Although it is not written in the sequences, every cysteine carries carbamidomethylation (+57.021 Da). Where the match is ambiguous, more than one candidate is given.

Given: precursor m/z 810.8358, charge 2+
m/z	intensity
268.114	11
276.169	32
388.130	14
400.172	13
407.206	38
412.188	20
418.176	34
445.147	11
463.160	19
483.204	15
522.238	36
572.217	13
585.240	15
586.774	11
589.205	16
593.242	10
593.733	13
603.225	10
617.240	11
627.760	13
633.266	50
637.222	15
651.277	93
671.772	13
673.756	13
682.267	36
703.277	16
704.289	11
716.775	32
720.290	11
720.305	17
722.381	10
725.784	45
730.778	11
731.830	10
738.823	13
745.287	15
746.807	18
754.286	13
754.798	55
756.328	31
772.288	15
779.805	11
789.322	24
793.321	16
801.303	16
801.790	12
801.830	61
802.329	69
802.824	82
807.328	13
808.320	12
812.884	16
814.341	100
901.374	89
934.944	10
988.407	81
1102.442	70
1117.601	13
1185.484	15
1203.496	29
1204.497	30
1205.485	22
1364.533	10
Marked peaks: y2 +TR 276.17 | y3 +M 407.21 | y4 +D 522.24 | y5 +E 651.28 | y6 +Y 814.34 | y7 +S 901.37 | y8 +S 988.41 | y9 +N 1102.44 | y10 +T 1203.50 | y11++ +C 682.27 | y12++ +S 725.78 | y13++ +G 754.29 | b4 418.18 | b6 +TN 633.27 | b7 +S 720.31 | b8 +S 807.33 | y10-H2O 1185.48 | y10-H2O++ 593.24 | y10-NH3++ 593.73 | y11-NH3++ 673.76 | y12-H2O++ 716.78 | y13-H2O++ 745.29 | b7-NH3 703.28 | b8-H2O 789.32 | precursor-H2O++ 801.83 | precursor-NH3++ 802.33 | internal SCTN 463.16 | precursor-NH3++ 13C 802.82 | y10 13C 1204.50
Rank 1: IGSCTNSSYEDMTR
Assignment confidence: confident
Also possible: none in contention
Intensity explained: 69%; Measured neutral mass: 1619.657 Da; Peptide ends: one end was not made by the enzyme; Residues the ladder does not order: T13-R14

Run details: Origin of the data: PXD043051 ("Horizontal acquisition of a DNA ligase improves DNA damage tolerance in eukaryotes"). Species sampled: Adineta vaga. Experimental condition: material: whole animal soluble protein extract. Proteins were cut into peptides with trypsin. The instrument in this experiment was timsTOF Pro.